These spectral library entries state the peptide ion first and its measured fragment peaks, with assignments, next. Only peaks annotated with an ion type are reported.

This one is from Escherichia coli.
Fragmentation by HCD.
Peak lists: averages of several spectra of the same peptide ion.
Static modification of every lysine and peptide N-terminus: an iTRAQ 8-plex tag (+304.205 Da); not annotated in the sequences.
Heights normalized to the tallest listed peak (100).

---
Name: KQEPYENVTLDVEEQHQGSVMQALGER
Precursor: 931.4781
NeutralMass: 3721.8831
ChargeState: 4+
mz_values: [101.072, 110.073, 175.120, 266.127, 305.213, 330.168, 361.187, 369.260, 433.291, 497.812, 545.308, 546.338, 627.871, 656.832, 692.396, 749.416, 798.950, 804.413, 840.470, 849.472, 903.478, 927.234, 927.478, 963.532, 990.509, 994.614, 1047.535, 1175.595, 1312.649]
intensity_values: [18, 100, 37, 14, 15, 13, 17, 22, 23, 69, 14, 12, 16, 18, 22, 45, 28, 21, 16, 12, 12, 15, 17, 38, 13, 16, 72, 46, 24]
assignment: ["immonium Q", "immonium H", "y1", "internal QH", "whole tag", "internal TLD", "y3", "b1^2+", "b2^2+", "b3^2+", "y5", "b4^2+", "b5^2+", "y12^2+", "b6^2+", "b7^2+", "b8^2+", "y7", "b9-18^2+", "b9^2+", "y8", "prec-17^4+", "prec-17^4+ 13C", "b11^2+", "y9", "b3", "y10", "y11", "y12"]
Certainty: confident

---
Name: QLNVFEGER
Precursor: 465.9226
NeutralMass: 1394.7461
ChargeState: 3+
mz_values: [101.072, 102.055, 158.093, 175.119, 187.072, 228.135, 249.124, 277.120, 305.210, 344.158, 361.184, 405.274, 433.270, 472.217, 490.227, 546.354, 637.296, 660.398, 736.364, 850.406]
intensity_values: [15, 11, 15, 40, 7, 10, 9, 6, 13, 11, 41, 11, 100, 8, 33, 21, 47, 33, 15, 10]
assignment: ["immonium Q", "immonium E", "y1-17", "y1", "internal EG", "internal LN", "internal FE-28", "internal FE", "whole tag", "y3-17", "y3", "a1", "b1", "y4-18", "y4", "b2", "y5", "b3", "y6", "y7"]
Certainty: confident

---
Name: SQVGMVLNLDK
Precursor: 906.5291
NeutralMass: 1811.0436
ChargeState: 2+
mz_values: [305.211, 392.244, 451.318, 492.310, 502.293, 520.304, 566.344, 591.379, 619.373, 676.396, 679.431, 779.441, 793.477, 807.436, 1019.588, 1133.631, 1193.688, 1361.746]
intensity_values: [36, 44, 100, 13, 21, 64, 22, 18, 48, 53, 13, 24, 19, 74, 20, 20, 19, 24]
assignment: ["whole tag", "b1", "y1", "a2", "b2-18", "b2", "y2", "a3", "b3", "b4", "y3", "a5", "y4", "b5", "b7", "b8", "y8", "b10"]
Certainty: confident

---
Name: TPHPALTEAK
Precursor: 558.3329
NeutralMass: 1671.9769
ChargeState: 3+
mz_values: [110.073, 305.213, 320.691, 404.737, 406.261, 433.273, 451.319, 522.358, 640.375, 752.452]
intensity_values: [100, 26, 51, 28, 46, 16, 56, 24, 34, 23]
assignment: ["immonium H", "whole tag", "b3^2+", "b5^2+", "b1", "y5^2+", "y1", "y2", "b3", "y4"]
Certainty: confident

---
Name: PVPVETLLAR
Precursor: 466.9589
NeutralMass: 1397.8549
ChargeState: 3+
mz_values: [102.056, 158.094, 175.120, 246.157, 305.212, 326.173, 359.242, 402.267, 472.329, 473.338, 501.335, 573.377, 702.420, 801.490, 898.543]
intensity_values: [24, 21, 100, 24, 98, 31, 22, 13, 24, 46, 91, 45, 91, 47, 47]
assignment: ["immonium E", "y1-17", "y1", "y2", "whole tag", "internal PVE", "y3", "b1", "y4", "a2", "b2", "y5", "y6", "y7", "y8"]
Certainty: confident